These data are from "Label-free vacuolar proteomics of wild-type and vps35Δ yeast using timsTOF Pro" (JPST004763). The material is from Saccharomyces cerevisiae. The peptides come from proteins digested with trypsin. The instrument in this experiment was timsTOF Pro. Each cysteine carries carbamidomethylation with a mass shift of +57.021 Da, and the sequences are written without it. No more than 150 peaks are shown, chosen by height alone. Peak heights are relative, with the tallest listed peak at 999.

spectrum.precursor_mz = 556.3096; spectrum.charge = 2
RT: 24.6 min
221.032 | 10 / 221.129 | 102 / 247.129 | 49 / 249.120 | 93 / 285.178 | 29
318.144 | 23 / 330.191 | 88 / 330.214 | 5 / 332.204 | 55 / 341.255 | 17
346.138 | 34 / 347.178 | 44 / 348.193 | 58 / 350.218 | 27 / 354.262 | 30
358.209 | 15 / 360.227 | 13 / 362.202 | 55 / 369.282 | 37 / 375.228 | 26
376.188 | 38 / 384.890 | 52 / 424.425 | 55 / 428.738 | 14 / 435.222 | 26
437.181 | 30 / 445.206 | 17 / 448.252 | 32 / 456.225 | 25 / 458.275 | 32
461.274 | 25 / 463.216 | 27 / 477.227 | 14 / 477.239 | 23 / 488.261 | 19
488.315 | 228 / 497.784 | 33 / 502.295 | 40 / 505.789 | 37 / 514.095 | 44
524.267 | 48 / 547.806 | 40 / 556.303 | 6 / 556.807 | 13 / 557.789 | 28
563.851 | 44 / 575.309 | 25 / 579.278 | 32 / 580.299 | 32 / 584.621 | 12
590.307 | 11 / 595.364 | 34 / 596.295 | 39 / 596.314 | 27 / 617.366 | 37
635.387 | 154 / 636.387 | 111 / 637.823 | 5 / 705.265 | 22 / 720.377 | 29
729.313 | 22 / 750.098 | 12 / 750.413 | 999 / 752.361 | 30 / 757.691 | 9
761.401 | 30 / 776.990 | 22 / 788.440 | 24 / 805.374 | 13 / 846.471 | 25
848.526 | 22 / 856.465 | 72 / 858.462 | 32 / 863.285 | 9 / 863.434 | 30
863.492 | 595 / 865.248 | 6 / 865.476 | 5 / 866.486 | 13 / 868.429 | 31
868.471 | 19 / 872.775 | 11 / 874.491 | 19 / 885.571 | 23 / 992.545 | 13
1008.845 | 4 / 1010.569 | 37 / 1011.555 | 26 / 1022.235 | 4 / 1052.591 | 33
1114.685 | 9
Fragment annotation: 221.129 a2; 249.120 b2; 348.193 int. FLS; 358.209 y3-NH3; 362.202 b3; 375.228 y3; 376.188 int. FID; 461.274 int. FLSI; 463.216 int. DFLS; 477.239 b4; 488.315 y4; 505.789 y8^2; 547.806 parent-NH3^2; 617.366 y5-H2O; 635.387 y5; 636.387 y5+i; 750.413 y6; 846.471 y7-NH3; 863.492 y7; 992.545 y8-H2O; 1010.569 y8
Sequence: TFIDFLSIR
P(correct): 0.99
Runners-up: none close
Formula: C53H82N12O14 | Calculated mass: 1110.6073 Da | Precursor mass error: -2.4 ppm | Share of listed intensity explained: 60% | Cleavages seen: 6 of 8 | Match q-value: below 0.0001 | Source protein: Ribosomal RNA-processing protein 12 (RRP12, Q12754) | Organism: Saccharomyces cerevisiae | Precursor neutral mass: 1110.605 Da